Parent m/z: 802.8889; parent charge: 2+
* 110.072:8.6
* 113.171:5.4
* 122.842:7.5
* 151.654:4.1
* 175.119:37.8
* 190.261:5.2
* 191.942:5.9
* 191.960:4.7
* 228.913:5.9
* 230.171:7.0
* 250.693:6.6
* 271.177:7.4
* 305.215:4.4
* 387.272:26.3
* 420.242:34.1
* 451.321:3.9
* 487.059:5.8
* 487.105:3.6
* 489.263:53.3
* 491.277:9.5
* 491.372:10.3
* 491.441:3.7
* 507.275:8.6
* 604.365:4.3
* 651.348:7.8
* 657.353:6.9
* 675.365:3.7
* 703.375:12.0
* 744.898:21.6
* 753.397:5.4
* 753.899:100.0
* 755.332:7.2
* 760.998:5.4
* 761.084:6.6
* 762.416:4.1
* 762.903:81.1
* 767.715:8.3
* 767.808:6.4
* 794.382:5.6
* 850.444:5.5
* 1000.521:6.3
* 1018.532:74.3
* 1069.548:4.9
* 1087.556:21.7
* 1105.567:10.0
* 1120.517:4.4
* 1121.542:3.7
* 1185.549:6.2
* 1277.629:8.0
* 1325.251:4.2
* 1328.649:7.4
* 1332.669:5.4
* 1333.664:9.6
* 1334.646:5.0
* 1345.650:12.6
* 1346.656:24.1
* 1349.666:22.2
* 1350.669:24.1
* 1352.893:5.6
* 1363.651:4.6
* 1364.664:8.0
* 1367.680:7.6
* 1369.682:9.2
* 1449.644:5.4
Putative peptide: (+304.21)-DS(+79.97)PAFSNDVIR
How sure: near certain, 99%
Not ruled out: none
Modified residues: a TMTpro tag on the N-terminus and phosphorylation on S2
Chemical formula: C60[13C]7H107N16[15N]2O25P
Mass error: +4.0 ppm
Intensity explained: 48%
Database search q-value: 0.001
Source protein: IQ motif and SEC7 domain-containing protein 1 (Iqsec1, Q8R0S2)
Location: 512-522
Protein's organism: Mus musculus
Neutral mass: 1603.763 Da
Peak labels:
* 110.072:8.6 n/a
* 113.171:5.4 n/a
* 122.842:7.5 n/a
* 151.654:4.1 n/a
* 175.119:37.8 y1
* 190.261:5.2 n/a
* 191.942:5.9 n/a
* 191.960:4.7 n/a
* 228.913:5.9 n/a
* 230.171:7.0 n/a
* 250.693:6.6 n/a
* 271.177:7.4 y2-NH3
* 305.215:4.4 whole tag
* 387.272:26.3 y3
* 420.242:34.1 b1
* 451.321:3.9 n/a
* 487.059:5.8 n/a
* 487.105:3.6 n/a
* 489.263:53.3 b2-H3PO4
* 491.277:9.5 n/a
* 491.372:10.3 n/a
* 491.441:3.7 n/a
* 507.275:8.6 n/a
* 604.365:4.3 n/a
* 651.348:7.8 n/a
* 657.353:6.9 b4-H3PO4
* 675.365:3.7 n/a
* 703.375:12.0 y6
* 744.898:21.6 n/a
* 753.397:5.4 n/a
* 753.899:100.0 p-H3PO4++
* 755.332:7.2 b4
* 760.998:5.4 n/a
* 761.084:6.6 n/a
* 762.416:4.1 n/a
* 762.903:81.1 n/a
* 767.715:8.3 n/a
* 767.808:6.4 n/a
* 794.382:5.6 n/a
* 850.444:5.5 y7
* 1000.521:6.3 y9-H2O
* 1018.532:74.3 y9
* 1069.548:4.9 n/a
* 1087.556:21.7 y10-H3PO4
* 1105.567:10.0 n/a
* 1120.517:4.4 b8-H3PO4
* 1121.542:3.7 n/a
* 1185.549:6.2 n/a
* 1277.629:8.0 n/a
* 1325.251:4.2 n/a
* 1328.649:7.4 n/a
* 1332.669:5.4 b10-H3PO4
* 1333.664:9.6 n/a
* 1334.646:5.0 n/a
* 1345.650:12.6 n/a
* 1346.656:24.1 n/a
* 1349.666:22.2 n/a
* 1350.669:24.1 n/a
* 1352.893:5.6 n/a
* 1363.651:4.6 n/a
* 1364.664:8.0 n/a
* 1367.680:7.6 n/a
* 1369.682:9.2 n/a
* 1449.644:5.4 n/a

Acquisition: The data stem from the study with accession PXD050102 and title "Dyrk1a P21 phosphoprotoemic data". Sample organism: Mus musculus. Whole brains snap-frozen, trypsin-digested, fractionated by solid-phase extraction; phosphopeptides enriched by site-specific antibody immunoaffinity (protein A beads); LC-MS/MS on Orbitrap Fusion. Sample conditions: material: whole brain; time: postnatal day 21; extract: phosphopeptide immunoaffinity enrichment. Protein digestion was performed with trypsin. Data were collected with HCD fragmentation on Orbitrap Fusion.